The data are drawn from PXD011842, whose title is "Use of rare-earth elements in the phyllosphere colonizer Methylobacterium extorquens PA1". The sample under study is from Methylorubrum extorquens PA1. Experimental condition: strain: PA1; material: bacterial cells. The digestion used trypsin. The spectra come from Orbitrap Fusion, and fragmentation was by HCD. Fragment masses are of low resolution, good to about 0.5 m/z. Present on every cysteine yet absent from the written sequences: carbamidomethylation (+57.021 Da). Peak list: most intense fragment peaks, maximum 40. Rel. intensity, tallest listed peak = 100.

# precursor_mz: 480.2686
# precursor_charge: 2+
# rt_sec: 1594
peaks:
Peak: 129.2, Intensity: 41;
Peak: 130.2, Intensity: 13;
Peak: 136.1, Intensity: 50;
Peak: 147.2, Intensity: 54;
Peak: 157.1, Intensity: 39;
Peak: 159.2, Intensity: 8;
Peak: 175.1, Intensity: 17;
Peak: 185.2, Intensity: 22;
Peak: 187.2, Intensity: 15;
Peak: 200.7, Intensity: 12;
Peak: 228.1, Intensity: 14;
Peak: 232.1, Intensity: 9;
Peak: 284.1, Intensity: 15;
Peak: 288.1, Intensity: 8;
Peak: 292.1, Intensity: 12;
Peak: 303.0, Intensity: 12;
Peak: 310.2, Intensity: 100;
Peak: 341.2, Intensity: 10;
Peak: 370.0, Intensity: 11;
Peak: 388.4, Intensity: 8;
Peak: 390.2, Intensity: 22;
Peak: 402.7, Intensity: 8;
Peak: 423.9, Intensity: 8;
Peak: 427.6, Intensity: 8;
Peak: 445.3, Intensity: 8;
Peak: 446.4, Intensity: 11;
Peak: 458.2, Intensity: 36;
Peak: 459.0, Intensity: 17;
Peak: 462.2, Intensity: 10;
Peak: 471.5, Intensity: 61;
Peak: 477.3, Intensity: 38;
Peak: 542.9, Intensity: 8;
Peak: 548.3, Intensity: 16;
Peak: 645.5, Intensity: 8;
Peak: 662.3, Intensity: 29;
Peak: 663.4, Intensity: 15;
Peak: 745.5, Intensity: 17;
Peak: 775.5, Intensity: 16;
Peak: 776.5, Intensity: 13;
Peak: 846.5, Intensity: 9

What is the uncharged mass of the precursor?
The neutral mass is 958.523 Da, from (m/z − 1.00728) × 2.

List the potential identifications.
LALNASASGR (confidence 99%)

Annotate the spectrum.
157.1 [a2+ or y1-H2O+], 175.1 [y1+], 185.2 [b2+], 232.1 [y2+], 388.4 [y8++], 390.2 [y4+], 423.9 [y9++], 471.5 [p-H2O++], 477.3 [y5+], 548.3 [y6+], 662.3 [y7+], 663.4 [y7+ M+1], 775.5 [y8+], 846.5 [y9+]

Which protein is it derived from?
ATPase (KEC54_12250, A0AAX3WL58), residues 55 to 64; number of other genes with the same peptide: 1.

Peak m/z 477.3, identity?
m/z 477.3 = y5+; the last 5 residues (SASGR), charge 1+.

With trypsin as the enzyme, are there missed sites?
No site was missed.